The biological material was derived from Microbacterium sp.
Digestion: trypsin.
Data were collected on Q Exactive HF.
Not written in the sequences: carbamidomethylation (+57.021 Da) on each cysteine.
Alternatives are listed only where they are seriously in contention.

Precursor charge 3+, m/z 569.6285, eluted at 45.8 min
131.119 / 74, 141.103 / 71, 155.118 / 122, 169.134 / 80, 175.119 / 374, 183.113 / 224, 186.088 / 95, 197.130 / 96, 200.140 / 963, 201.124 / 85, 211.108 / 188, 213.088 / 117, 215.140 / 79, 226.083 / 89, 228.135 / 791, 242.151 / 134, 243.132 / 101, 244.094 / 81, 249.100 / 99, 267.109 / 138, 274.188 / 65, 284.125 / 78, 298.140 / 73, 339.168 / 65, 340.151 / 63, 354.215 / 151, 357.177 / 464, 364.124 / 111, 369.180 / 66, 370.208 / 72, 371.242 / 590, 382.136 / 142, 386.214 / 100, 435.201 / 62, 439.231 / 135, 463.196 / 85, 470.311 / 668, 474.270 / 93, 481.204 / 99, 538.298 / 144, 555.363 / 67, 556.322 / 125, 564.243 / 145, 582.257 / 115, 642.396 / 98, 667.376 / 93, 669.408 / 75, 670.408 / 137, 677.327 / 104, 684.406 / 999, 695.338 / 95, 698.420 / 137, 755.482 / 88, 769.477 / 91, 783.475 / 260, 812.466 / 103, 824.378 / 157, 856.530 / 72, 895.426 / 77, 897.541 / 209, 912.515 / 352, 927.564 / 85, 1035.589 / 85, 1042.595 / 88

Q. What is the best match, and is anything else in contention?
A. EHDVTLEANEVVPVR
Estimated probability: 0.99

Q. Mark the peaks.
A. {"y1": 175.119, "b2-H2O": 249.100, "b2": 267.109, "y2": 274.188, "b6-H2O²⁺": 339.168, "y3-NH3": 354.215, "b3-H2O": 364.124, "y3": 371.242, "b3": 382.136, "b4-H2O": 463.196, "y4": 470.311, "b4": 481.204, "b5-H2O": 564.243, "b5": 582.257, "b6-H2O": 677.327, "b6": 695.338, "y6": 698.420, "y7": 812.466, "b7": 824.378, "b8": 895.426}
Likely also present: PDATLSPALVR (2+, m/z 570.33): b2 213.088, b3 284.125, y5 555.363, y6 642.396, y7 755.482, y8 856.530, y9 927.564, y10 1042.595